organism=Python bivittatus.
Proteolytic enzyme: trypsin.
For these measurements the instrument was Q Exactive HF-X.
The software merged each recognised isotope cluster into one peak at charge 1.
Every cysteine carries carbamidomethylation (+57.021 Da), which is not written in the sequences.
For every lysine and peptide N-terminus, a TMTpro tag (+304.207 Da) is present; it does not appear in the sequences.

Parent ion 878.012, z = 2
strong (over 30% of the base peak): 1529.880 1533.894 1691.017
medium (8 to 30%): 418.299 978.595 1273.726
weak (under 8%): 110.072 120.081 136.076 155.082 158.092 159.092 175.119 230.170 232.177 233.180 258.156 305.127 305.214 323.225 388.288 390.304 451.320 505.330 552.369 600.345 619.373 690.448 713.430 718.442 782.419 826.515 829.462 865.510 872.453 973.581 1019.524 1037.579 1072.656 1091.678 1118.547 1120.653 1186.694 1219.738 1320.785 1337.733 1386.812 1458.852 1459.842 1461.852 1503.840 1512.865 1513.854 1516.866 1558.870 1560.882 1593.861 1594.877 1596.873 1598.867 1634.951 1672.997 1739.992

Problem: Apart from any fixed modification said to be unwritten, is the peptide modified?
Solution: Yes, it carries oxidation on M11.

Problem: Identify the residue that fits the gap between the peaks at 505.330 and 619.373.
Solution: The two peaks differ by 114.043; this matches asparagine (N), residue mass 114.043.

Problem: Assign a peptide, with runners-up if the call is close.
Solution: ISNVFILQTIM[Oxidation]R 99%

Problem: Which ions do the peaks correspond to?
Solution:
| m/z | ion |
|---|---|
| 175.119 | y1 |
| 1037.579 | y8 |
| 1337.733 | y11 |
| 418.299 | b1 |
| 505.330 | b2 |
| 619.373 | b3 |
| 718.442 | b4 |
| 865.510 | b5 |
| 978.595 | b6 |
| 1091.678 | b7 |
| 1219.738 | b8 |
| 1320.785 | b9 |
| 158.092 | y1-NH3 |
| 258.156 | y2-CH4SO |
| 305.127 | y2-NH3 |
| 600.345 | y5-CH4SO |
| 713.430 | y6-CH4SO |
| 826.515 | y7-CH4SO |
| 973.581 | y8-CH4SO |
| 1072.656 | y9-CH4SO |
| 1186.694 | y10-CH4SO |
| 1273.726 | y11-CH4SO |
| 390.304 | a1 |
| 690.448 | a4 |
| 120.081 | Imm-F |
| 305.214 | whole tag |